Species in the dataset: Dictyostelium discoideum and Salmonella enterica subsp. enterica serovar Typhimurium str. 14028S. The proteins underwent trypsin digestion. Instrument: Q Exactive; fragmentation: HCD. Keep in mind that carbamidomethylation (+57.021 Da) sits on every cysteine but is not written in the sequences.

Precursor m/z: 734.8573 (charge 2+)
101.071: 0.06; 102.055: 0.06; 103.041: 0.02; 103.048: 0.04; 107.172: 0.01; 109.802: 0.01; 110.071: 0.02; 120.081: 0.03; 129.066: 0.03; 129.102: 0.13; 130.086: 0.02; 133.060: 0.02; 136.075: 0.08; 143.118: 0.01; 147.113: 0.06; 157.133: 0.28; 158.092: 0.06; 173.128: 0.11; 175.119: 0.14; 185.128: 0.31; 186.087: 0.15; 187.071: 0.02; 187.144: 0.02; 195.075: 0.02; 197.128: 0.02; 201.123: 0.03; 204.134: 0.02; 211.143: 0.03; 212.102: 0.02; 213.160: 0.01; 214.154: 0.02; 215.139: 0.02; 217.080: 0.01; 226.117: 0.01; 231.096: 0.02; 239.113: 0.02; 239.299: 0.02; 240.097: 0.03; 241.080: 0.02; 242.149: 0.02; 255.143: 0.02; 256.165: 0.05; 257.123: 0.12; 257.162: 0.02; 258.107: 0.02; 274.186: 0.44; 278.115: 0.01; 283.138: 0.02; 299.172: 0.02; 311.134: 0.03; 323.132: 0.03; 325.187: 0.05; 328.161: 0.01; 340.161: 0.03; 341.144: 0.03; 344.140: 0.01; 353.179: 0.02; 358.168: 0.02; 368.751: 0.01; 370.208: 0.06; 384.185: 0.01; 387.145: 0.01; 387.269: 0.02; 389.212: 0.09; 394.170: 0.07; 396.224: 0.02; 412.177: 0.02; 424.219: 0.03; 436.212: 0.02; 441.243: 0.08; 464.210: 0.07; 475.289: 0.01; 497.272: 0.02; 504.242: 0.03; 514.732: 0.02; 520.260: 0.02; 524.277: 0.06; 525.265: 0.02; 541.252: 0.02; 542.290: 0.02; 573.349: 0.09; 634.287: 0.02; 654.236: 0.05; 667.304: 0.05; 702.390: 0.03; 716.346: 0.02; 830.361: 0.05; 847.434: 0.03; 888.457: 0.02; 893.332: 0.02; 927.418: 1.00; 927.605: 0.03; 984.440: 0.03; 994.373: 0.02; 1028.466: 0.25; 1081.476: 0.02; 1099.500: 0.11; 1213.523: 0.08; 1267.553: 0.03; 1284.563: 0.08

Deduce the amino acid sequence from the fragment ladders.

The precursor is at m/z 734.8573, its charge is 2+, and its neutral mass is 1467.700 Da.

Reading from the C-terminal end, the y series starts at water plus a proton (19.018):
y1 175.119: +156.101 = R
y2 274.186: +99.067 = V
y3 389.212: +115.026 = D
y4 504.242: +115.030 = D
y5 667.304: +163.062 = Y
y6 830.361: +163.057 = Y
y7 927.418: +97.057 = P
y8 1028.466: +101.048 = T
y9 1099.500: +71.034 = A
y11 1284.563: +185.063 = a gap consistent with A + N, or G + Q
What remains between the final y ion and the whole peptide (MH+)? 184.14 = a stretch that the mass alone does not identify

b ions read from the N-terminal end; the starting point is a proton (1.007):
b2 185.128: +184.121 = a gap consistent with A + L/I
b3 256.165: +71.037 = A
b4 370.208: +114.043 = N
b5 441.243: +71.035 = A
b6 542.290: +101.047 = T

Together the steps give <gap 184.121>ANATPYYDDVR, with each open stretch written as its mass.

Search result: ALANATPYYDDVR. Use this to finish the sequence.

Gap 184.121 -> AL (184.121)
The peptide's calculated mass is 1467.699 Da.

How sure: almost certain, 99%
What each peak is: 175.119 y1; 274.186 y2; 389.212 y3; 504.242 y4; 667.304 y5; 830.361 y6; 927.418 y7; 464.210 y7^2+; 1028.466 y8; 514.732 y8^2+; 1099.500 y9; 1284.563 y11; 185.128 b2; 256.165 b3; 370.208 b4; 441.243 b5; 542.290 b6; 158.092 y1-NH3; 257.162 y2-NH3; 1081.476 y9-H2O; 541.252 y9-H2O^2+; 1267.553 y11-NH3; 634.287 y11-NH3^2+; 353.179 b4-NH3; 424.219 b5-NH3; 524.277 b6-H2O; 525.265 b6-NH3; 157.133 a2; 186.087 internal AN; 257.123 internal ANA; 299.172 internal LAN; 358.168 internal ANAT; 384.185 internal NATP; 654.236 internal PYYDD; 136.075 imm(Y)